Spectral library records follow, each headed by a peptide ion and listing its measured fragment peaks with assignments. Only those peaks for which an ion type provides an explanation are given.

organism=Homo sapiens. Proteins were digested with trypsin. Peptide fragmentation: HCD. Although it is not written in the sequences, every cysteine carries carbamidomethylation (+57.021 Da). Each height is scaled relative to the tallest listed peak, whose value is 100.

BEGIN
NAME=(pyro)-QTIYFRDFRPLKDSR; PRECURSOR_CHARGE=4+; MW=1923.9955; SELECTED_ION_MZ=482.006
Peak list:
(136.075, 35) Y immonium;
(158.092, 4) y1-17;
(175.118, 14) y1;
(185.091, 4) a2;
(213.087, 3) b2;
(245.125, 3) y2-17;
(262.150, 100) y2;
(340.197, 5) y8^3+;
(377.176, 13) y3;
(419.202, 4) internal FRD;
(430.573, 3) y10^3+;
(467.240, 3) internal YFR;
(479.596, 29) y11^3+;
(501.280, 4) y8-17^2+;
(505.271, 3) y4;
(509.791, 61) y8^2+;
(533.949, 79) y12^3+;
(571.645, 13) y13^3+;
(582.265, 27) internal YFRD;
(715.405, 18) y6;
(907.428, 4) b7
END
Confidence: 0.99